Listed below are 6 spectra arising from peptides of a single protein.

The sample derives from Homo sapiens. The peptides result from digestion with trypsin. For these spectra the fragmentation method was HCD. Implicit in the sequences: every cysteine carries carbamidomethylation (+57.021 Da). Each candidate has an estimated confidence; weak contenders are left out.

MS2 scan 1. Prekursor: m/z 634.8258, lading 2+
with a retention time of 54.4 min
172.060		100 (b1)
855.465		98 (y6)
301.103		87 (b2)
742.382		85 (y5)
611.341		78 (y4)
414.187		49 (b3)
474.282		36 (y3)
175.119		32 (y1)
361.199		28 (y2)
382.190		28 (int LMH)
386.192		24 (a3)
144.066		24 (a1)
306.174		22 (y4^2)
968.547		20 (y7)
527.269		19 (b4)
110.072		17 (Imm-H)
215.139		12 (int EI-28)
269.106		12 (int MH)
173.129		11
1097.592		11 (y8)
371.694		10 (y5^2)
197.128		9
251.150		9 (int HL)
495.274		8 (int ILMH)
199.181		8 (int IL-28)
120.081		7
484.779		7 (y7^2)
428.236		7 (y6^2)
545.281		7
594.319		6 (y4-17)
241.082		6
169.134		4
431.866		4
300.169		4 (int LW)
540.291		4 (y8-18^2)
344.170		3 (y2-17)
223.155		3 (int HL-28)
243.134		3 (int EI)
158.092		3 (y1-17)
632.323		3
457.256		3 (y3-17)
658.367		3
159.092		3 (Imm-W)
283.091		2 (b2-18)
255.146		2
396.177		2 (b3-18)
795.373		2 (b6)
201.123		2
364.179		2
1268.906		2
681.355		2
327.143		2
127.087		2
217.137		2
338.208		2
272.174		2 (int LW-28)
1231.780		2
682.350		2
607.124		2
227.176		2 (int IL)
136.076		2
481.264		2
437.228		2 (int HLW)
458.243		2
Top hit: [+42.0106]-EEILMHLWR, near certain

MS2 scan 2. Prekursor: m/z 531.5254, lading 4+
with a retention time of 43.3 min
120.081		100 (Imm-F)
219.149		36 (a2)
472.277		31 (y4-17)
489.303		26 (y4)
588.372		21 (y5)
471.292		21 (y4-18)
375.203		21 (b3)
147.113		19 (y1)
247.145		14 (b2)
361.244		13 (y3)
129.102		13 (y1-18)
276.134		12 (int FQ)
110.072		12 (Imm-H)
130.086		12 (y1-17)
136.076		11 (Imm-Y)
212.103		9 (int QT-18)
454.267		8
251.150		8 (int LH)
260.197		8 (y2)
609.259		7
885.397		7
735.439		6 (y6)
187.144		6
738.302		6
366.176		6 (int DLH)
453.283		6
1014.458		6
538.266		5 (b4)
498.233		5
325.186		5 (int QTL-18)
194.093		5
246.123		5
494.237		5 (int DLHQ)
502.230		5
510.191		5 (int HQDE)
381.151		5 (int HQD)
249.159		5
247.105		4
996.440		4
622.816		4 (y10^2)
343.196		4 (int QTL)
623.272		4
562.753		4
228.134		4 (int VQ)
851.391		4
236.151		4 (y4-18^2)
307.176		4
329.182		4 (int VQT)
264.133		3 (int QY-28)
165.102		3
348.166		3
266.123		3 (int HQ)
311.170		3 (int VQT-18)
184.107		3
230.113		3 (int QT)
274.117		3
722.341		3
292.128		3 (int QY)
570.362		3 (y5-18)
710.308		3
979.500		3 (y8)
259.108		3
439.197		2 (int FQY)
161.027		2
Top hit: VFQYIDLHQDEFVQTLK, near certain

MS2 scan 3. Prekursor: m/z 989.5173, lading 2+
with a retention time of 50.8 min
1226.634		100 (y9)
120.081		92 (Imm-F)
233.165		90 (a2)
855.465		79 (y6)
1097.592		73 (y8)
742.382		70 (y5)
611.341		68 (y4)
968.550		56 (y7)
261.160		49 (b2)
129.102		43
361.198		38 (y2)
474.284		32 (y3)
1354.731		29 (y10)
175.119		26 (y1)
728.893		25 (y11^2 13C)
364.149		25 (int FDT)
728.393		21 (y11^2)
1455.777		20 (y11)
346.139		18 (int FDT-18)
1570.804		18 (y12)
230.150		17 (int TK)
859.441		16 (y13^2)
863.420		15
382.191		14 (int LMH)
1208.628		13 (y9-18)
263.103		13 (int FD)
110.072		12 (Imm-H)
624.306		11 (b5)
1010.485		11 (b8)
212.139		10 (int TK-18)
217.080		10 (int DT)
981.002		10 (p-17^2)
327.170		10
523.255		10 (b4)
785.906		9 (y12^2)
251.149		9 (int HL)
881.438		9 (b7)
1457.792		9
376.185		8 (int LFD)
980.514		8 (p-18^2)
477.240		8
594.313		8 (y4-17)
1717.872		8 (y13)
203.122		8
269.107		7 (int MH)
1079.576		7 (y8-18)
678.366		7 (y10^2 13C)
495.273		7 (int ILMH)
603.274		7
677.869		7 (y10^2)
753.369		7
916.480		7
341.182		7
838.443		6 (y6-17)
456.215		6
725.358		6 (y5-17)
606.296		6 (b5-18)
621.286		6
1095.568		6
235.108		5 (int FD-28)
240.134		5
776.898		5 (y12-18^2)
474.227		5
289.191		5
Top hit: FLFDTKEEILMHLWR, near certain

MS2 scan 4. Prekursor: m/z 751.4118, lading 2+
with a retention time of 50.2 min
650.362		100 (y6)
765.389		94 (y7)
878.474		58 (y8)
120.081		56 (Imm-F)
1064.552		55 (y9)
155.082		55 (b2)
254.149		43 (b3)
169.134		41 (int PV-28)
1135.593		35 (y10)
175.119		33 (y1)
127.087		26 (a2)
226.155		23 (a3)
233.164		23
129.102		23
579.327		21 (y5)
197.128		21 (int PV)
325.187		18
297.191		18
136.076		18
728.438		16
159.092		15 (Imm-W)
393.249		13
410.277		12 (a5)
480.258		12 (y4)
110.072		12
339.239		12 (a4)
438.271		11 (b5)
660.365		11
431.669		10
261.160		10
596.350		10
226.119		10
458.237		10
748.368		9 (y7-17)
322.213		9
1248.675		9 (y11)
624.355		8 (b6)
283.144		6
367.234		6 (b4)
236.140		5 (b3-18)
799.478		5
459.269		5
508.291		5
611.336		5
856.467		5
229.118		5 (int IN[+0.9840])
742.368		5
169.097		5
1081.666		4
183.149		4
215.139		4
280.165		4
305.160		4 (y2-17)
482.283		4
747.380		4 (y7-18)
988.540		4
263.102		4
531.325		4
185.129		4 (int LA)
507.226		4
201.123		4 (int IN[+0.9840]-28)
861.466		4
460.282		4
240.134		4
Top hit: GPVLAWIN[+0.9840]AVSAFR, near certain

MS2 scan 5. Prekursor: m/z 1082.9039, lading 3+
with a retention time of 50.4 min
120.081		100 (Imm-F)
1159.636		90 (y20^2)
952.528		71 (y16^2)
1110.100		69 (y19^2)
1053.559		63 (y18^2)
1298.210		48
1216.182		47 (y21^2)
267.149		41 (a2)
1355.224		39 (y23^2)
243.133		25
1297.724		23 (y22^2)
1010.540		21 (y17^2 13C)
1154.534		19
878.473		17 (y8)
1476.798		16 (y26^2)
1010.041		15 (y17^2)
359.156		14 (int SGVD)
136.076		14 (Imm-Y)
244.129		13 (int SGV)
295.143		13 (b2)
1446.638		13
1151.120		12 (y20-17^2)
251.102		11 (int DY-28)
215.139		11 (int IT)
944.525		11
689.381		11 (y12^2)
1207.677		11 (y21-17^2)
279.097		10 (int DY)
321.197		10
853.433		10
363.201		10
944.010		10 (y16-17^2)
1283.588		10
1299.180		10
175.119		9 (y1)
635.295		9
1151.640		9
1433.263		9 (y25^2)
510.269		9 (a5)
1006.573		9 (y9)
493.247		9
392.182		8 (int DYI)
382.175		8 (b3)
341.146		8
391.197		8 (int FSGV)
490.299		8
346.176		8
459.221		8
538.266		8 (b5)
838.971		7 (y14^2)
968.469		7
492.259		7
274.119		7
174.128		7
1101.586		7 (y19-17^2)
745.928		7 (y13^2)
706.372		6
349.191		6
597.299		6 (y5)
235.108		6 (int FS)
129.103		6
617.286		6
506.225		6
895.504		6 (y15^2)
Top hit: FFSGVDYIVISDNLWISQRKPAITYGTR, near certain

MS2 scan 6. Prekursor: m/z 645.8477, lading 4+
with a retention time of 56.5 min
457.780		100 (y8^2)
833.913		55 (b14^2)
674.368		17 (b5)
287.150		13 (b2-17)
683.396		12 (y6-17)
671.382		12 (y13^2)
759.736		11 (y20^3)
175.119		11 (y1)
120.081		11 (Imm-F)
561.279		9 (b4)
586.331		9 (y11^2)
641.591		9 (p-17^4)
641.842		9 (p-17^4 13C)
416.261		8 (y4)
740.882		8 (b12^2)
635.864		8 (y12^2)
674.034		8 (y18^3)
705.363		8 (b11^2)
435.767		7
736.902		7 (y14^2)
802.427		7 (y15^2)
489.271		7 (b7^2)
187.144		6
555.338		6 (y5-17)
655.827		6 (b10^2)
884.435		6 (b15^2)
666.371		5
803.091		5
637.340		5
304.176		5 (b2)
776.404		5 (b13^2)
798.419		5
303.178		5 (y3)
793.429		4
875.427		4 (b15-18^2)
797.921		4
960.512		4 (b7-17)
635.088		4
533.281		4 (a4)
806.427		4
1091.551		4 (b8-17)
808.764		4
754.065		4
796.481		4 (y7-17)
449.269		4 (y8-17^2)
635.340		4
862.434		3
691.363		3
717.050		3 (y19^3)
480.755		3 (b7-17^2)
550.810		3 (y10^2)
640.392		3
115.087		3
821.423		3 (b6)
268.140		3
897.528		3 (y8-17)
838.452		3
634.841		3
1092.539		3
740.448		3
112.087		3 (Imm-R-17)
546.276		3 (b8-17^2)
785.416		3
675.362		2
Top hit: FRQELFRMMAVAADTLQRLGAR, near certain

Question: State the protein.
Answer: Beta-Ala-His dipeptidase (CNDP1, Q96KN2).

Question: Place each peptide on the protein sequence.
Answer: VFQYIDLHQDEFVQTLK (38-54), FRQELFRMMAVAADTLQRLGAR (70-91), GPVLAWINAVSAFR (168-181), FFSGVDYIVISDNLWISQRKPAITYGTR (217-244), FLFDTKEEILMHLWR (329-343), EEILMHLWR (335-343).

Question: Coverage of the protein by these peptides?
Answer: The covered part amounts to 96 of 507 residues (19%).